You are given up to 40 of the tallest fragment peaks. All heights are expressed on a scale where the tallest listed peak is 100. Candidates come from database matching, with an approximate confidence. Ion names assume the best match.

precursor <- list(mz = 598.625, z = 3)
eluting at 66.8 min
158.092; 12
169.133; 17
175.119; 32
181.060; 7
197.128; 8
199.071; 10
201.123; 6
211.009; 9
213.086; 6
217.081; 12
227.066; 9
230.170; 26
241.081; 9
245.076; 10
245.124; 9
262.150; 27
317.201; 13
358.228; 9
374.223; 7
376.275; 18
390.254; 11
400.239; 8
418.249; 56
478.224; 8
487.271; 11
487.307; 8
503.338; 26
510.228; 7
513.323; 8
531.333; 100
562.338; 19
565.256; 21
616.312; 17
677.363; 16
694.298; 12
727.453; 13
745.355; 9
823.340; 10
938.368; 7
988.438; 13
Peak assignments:
158.092	y1-NH3
169.133	int(PV-CO)
175.119	y1
197.128	int(PV)
199.071	int(ES-H2O)
217.081	int(ES)
227.066	int(ED-H2O)
230.170	cleaved tag
245.076	int(ED)
245.124	y2-NH3
262.150	y2
317.201	b1
390.254	a2
400.239	b2-H2O
418.249	b2
478.224	y4
503.338	a3
513.323	b3-H2O
531.333	b3
565.256	y5
694.298	y6
727.453	b5
823.340	y7
938.368	y8
Interpretation: (+229.16)-STLPVEDEESSESR - high, 99%
Elemental formula: C70[13C]4H121N18[15N]O32 | Calculated monoisotopic mass: 1792.8530 Da | Organism: Homo sapiens | Measured neutral mass: 1792.853 Da

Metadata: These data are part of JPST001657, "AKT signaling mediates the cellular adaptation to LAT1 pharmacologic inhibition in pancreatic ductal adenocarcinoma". Sample source (organism): Homo sapiens. The sample: strain: MIA PaCa-2; material: cells. The proteins had been digested by trypsin. MS instrument: Q Exactive.